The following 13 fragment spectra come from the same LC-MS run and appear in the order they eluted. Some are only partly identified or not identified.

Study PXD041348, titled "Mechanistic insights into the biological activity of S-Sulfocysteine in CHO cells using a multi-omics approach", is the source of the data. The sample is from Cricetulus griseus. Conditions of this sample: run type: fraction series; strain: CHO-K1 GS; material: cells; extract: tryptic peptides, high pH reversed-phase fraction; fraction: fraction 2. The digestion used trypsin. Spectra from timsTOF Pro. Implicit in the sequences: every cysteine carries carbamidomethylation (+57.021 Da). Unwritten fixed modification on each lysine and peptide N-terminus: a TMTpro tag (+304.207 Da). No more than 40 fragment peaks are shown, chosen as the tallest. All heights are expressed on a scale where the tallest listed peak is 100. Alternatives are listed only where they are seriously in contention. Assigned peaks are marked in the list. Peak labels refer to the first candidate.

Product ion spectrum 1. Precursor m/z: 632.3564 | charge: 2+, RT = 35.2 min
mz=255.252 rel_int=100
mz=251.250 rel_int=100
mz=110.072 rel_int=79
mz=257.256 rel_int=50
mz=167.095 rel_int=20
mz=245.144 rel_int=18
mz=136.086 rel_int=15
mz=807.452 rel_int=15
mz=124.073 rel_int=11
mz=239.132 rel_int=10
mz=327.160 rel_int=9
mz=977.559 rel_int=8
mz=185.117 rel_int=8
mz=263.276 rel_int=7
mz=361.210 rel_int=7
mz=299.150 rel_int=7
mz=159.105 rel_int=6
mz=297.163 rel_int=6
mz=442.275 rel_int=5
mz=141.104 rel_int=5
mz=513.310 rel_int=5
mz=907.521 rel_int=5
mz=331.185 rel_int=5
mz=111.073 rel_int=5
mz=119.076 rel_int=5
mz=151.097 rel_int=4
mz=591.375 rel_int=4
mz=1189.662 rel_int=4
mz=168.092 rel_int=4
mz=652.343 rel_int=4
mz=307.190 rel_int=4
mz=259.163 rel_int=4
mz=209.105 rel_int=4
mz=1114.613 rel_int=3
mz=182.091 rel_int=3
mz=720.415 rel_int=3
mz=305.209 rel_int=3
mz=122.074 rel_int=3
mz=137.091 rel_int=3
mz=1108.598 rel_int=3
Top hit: no confident match

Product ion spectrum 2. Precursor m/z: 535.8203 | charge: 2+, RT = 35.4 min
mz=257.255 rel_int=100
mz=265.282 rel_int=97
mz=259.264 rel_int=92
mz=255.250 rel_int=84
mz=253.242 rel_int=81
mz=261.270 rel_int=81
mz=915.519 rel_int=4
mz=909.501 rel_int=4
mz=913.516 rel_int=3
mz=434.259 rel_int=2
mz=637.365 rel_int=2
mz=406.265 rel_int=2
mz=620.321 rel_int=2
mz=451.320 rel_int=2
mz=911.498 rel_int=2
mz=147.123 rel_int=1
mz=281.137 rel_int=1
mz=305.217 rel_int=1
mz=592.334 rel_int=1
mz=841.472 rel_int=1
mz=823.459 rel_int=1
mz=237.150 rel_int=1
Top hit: unassigned

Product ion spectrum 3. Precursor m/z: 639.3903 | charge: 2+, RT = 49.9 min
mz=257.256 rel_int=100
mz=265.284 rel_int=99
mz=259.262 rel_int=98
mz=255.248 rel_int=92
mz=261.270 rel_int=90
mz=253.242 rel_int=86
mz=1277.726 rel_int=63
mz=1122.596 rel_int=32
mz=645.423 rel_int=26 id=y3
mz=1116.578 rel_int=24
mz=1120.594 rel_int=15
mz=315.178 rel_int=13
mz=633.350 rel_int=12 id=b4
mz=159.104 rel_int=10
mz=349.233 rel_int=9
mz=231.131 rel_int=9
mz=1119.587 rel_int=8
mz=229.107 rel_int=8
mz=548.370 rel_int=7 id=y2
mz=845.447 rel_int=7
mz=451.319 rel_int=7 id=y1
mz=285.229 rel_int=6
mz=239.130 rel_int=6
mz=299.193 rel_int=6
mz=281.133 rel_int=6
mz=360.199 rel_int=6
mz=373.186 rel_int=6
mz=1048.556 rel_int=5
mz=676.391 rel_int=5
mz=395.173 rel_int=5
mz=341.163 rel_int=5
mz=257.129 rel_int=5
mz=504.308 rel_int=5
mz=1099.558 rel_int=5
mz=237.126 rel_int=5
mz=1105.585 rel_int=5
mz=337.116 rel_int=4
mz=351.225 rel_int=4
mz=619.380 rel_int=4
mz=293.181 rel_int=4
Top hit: GSSPPPK, uncertain

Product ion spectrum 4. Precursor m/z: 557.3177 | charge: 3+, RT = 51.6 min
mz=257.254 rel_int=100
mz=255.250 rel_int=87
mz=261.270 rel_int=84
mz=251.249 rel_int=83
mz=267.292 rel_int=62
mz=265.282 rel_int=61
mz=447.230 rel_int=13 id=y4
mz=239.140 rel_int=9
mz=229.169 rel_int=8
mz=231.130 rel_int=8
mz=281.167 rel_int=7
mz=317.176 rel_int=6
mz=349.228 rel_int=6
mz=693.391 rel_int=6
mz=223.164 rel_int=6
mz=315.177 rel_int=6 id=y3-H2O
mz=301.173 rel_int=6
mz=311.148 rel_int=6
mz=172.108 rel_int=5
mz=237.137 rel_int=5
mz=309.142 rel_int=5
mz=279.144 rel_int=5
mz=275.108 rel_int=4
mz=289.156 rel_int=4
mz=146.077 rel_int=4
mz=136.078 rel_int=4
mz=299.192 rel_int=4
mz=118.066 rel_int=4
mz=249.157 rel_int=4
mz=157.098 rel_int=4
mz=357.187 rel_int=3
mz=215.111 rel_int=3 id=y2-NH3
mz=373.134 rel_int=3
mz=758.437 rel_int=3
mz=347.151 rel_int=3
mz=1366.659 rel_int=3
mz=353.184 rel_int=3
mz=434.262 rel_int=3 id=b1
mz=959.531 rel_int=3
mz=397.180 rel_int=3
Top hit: ELEKDNTGR, uncertain

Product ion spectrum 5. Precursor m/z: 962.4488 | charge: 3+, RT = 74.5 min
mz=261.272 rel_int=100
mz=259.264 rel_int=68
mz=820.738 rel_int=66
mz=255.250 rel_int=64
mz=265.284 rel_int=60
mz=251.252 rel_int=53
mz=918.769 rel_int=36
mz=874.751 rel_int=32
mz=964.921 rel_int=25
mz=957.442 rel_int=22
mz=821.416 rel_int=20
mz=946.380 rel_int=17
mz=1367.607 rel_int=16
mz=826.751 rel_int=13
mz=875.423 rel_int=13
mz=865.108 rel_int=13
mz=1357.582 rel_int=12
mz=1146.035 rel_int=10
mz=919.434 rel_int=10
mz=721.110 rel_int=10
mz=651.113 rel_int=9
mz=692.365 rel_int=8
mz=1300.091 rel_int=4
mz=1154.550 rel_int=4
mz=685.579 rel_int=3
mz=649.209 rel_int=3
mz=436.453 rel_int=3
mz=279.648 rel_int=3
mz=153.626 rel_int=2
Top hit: no peptide assigned

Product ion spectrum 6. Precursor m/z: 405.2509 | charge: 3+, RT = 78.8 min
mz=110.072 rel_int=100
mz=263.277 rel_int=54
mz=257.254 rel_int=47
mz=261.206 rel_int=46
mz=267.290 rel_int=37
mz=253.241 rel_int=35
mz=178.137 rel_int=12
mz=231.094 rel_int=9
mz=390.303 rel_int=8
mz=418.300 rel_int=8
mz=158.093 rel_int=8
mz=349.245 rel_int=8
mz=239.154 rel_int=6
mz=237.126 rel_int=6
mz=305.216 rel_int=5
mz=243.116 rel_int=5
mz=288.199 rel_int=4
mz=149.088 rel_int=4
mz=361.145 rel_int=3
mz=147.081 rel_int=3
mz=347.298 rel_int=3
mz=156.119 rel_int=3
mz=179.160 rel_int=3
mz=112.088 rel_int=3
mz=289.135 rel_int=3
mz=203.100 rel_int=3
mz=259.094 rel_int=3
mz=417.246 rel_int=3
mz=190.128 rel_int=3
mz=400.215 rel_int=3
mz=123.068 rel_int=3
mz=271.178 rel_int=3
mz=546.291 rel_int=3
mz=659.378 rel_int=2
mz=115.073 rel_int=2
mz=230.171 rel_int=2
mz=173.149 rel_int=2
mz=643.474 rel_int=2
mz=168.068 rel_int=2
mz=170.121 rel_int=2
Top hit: no peptide assigned

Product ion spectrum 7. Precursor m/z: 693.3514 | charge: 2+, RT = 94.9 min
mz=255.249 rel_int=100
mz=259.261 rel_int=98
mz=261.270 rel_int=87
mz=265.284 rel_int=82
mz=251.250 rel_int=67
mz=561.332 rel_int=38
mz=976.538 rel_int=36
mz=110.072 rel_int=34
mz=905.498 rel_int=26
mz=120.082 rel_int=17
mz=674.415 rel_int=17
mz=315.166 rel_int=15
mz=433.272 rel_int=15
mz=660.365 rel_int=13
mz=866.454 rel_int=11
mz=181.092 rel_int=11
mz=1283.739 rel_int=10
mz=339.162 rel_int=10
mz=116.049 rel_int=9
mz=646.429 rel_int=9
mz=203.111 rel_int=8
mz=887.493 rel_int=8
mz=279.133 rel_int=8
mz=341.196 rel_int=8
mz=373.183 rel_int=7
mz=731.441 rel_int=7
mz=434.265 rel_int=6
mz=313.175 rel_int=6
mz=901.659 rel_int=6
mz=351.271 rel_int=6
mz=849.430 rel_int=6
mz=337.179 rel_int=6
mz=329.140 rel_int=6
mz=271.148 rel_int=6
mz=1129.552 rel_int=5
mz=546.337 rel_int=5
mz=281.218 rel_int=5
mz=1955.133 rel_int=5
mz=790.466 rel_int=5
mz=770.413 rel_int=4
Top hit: unidentified

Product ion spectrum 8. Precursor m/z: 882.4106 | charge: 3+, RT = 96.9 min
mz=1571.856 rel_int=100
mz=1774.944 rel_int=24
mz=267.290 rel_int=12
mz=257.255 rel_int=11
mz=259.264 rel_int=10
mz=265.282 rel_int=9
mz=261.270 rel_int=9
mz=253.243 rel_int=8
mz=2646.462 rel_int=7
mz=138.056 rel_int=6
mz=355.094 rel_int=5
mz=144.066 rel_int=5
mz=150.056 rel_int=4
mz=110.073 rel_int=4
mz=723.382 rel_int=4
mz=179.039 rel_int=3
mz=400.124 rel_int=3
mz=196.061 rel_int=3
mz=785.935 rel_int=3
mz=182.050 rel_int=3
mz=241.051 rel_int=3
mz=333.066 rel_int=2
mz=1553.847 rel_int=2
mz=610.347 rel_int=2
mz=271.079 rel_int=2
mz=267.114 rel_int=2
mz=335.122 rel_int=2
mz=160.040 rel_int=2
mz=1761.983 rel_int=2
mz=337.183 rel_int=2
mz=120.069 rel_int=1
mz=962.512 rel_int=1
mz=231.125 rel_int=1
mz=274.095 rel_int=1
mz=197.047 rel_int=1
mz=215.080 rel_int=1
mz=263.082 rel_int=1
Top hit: no reliable match

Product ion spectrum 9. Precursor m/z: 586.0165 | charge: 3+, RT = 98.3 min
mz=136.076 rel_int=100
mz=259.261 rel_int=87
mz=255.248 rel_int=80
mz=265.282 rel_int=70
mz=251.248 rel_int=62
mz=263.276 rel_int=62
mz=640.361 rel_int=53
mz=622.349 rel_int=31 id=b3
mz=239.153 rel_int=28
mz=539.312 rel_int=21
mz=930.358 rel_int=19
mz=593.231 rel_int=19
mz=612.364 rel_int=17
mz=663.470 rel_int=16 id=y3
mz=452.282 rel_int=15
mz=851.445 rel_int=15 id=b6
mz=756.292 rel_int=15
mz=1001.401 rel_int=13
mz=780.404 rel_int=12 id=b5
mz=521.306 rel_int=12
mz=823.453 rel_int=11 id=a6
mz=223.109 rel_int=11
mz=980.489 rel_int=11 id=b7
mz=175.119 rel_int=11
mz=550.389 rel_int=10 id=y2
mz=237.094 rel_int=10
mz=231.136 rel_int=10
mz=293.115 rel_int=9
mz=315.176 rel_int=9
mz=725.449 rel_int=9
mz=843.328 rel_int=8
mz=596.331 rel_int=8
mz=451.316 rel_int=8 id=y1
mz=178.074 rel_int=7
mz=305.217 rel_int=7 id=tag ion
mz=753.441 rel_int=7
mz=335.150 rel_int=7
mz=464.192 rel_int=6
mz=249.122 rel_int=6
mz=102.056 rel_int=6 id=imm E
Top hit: TSETGAEILVK, probable
Calculated monoisotopic mass: 1755.0275 Da; Bonds covered: 7 of 10; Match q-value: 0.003
Likely interfering peptide: FSTIASSYEECR, charge 3, m/z 585.29; its peaks: y1 175.119, y2 335.150, y3 464.192, b2 539.312, y4 593.231, b3 640.361, y6 843.328, y7 930.358, y8 1001.401

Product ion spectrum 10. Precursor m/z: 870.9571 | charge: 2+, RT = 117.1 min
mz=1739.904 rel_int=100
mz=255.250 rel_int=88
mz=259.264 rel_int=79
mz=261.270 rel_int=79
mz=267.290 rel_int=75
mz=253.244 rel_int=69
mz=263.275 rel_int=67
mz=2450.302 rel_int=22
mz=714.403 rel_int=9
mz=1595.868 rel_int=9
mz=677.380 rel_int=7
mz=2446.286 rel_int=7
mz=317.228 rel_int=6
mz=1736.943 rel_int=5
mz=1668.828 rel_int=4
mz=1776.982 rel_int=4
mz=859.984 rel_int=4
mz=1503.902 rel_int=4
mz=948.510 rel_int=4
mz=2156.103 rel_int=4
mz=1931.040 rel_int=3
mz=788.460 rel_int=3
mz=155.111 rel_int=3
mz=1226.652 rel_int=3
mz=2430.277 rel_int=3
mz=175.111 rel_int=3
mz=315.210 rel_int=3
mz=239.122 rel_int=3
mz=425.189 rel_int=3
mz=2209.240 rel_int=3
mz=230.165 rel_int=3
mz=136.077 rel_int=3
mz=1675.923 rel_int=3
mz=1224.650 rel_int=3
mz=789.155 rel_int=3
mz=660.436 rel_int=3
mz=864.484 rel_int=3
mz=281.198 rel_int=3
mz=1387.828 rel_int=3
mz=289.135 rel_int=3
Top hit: no peptide assigned

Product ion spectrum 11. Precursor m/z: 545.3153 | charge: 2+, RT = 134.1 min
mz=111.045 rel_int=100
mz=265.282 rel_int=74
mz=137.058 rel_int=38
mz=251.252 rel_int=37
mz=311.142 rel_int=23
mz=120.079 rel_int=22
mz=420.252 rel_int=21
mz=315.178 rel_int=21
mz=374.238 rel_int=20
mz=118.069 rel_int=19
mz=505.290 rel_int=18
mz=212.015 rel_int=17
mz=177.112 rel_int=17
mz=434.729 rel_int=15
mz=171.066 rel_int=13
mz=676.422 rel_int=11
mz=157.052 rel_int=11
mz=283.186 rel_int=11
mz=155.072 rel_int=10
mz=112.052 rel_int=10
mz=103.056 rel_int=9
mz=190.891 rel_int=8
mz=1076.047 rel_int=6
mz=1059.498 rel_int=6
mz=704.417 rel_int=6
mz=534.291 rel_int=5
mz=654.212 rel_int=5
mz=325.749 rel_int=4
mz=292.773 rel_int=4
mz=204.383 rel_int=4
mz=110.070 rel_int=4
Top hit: unknown

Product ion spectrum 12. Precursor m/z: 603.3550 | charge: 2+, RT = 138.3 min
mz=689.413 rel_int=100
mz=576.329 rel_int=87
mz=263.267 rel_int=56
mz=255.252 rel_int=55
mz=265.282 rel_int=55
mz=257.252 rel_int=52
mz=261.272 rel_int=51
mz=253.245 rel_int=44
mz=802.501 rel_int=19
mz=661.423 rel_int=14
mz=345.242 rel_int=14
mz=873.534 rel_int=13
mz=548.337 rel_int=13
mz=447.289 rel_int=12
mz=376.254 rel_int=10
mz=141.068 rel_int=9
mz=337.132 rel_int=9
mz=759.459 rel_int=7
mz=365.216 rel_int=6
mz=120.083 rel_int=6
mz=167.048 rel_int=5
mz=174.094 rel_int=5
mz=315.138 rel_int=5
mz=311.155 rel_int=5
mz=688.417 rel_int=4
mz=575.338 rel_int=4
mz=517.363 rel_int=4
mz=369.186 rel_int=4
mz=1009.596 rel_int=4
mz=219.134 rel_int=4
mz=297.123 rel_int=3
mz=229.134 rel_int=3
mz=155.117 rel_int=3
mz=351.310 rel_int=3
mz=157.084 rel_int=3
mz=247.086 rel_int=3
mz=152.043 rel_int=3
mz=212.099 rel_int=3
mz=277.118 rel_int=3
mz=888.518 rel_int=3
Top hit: unidentified

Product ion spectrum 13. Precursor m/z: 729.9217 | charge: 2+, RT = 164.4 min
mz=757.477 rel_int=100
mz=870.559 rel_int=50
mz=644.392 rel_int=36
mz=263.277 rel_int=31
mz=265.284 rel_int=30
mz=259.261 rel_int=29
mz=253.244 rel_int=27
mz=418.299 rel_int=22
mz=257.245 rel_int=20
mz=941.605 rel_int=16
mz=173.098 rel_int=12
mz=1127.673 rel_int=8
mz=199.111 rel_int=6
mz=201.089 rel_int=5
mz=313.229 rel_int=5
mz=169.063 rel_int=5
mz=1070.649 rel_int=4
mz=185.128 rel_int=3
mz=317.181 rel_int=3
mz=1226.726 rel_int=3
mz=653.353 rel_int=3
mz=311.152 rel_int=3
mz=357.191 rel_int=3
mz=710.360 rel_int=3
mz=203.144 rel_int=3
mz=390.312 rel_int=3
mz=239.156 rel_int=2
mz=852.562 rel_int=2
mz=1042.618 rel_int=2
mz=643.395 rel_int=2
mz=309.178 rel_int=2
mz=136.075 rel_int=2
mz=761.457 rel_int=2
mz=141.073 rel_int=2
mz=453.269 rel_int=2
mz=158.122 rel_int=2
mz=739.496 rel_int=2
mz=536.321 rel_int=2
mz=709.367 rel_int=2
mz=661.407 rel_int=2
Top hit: no confident match